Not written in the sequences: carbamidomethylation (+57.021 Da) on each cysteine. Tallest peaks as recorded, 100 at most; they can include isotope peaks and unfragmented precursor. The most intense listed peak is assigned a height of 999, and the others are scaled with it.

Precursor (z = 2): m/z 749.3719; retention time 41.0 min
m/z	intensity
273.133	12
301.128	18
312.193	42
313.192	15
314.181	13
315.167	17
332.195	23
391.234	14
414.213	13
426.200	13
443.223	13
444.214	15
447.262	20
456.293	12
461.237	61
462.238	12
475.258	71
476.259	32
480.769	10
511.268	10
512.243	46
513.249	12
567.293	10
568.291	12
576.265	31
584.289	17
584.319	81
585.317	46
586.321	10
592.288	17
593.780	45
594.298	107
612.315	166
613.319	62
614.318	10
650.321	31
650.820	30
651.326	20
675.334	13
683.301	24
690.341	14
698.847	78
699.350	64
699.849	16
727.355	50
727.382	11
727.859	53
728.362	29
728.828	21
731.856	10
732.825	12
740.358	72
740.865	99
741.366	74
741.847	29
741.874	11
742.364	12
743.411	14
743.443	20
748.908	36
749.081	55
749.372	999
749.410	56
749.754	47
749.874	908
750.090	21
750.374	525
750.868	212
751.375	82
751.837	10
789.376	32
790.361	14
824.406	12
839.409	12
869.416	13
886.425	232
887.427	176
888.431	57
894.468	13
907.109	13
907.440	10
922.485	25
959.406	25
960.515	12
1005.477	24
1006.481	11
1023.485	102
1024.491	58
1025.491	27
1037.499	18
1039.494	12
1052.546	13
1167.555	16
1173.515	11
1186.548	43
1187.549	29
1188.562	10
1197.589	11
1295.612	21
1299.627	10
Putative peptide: TPIYHPNVDEQGK
Match probability: 99%
Modifications: none
Elemental formula: C66H100N18O22
Calculated mass: 1496.7260 Da
Precursor mass error: +2.2 ppm
Backbone bonds with an ion: 10 of 12
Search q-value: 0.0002
Observed mass: 1496.729 Da
Termini: one end was not made by the enzyme
Order not fixed by the main ion series: Q11-K13
What each peak is:
332.195: y3
461.237: y4
576.265: y5
675.334: y6
789.376: y7
886.425: y8
1023.485: y9
512.243: y9 2+
1186.548: y10
593.780: y10 2+
1299.627: y11
650.321: y11 2+
698.847: y12 2+
312.193: b3
475.258: b4
612.315: b5
922.485: b8
1037.499: b9
314.181: y3-H2O
315.167: y3-NH3
443.223: y4-H2O
444.214: y4-NH3
869.416: y8-NH3
1005.477: y9-H2O
690.341: y12-NH3 2+
594.298: b5-H2O
447.262: a4
584.319: a5
740.358: parent-H2O 2+
740.865: parent-NH3 2+
749.372: parent 2+
273.133: int(YH-CO)
301.128: int(YH)
414.213: int(IYH)
426.200: int(PNVD)
511.268: int(PIYH)
683.301: int(PNVDEQ)
462.238: y4 13C
476.259: b4 13C
585.317: a5 13C
586.321: a5 13C2
613.319: b5 13C
614.318: b5 13C2
650.820: y11 2+ 13C
651.326: y11 2+ 13C2
699.350: y12 2+ 13C
699.849: y12 2+ 13C2
741.366: parent-NH3 2+ 13C
741.874: parent-NH3 2+ 13C2
749.874: parent 2+ 13C
750.374: parent 2+ 13C2
887.427: y8 13C
888.431: y8 13C2
1006.481: y9-H2O 13C
1024.491: y9 13C
1025.491: y9 13C2
1187.549: y10 13C
1188.562: y10 13C2

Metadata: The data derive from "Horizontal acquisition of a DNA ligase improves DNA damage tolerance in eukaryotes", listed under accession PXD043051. Source species: Adineta vaga. The sample: material: whole animal soluble protein extract. The digestion used trypsin. Acquired on timsTOF Pro.